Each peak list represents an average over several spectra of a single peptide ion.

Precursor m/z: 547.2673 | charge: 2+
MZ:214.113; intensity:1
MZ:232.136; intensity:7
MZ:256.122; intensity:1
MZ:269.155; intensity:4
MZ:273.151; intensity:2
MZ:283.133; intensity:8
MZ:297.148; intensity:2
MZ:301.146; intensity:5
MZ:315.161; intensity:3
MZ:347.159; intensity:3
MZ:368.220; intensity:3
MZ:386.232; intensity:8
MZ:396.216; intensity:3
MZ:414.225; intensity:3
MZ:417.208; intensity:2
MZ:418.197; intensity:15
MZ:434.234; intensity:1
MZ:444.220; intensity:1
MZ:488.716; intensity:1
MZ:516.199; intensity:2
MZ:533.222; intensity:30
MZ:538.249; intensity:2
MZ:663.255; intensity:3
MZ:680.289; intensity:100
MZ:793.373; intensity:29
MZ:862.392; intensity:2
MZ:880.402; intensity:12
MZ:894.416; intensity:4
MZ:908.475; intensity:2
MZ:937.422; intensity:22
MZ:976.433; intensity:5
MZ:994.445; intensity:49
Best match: VGGSIFDADGR [very high, 99%]
Explained intensity: 94%; Cleavages seen: 9 of 10; Order not shown by the fragments: G10-R11
Peak labels: 214.113 b3; 232.136 y2; 273.151 a4; 283.133 b4-H2O; 301.146 b4; 315.161 int GGSI; 347.159 y3; 386.232 a5; 396.216 b5-H2O; 414.225 b5; 418.197 y4; 488.716 y10-H2O^2; 516.199 y5-NH3; 533.222 y5; 538.249 prec-H2O^2; 663.255 y6-NH3; 680.289 y6; 793.373 y7; 862.392 b9; 880.402 y8; 937.422 y9; 976.433 y10-H2O; 994.445 y10

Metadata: The sample material stems from Zea mays. The method of fragmentation was CID.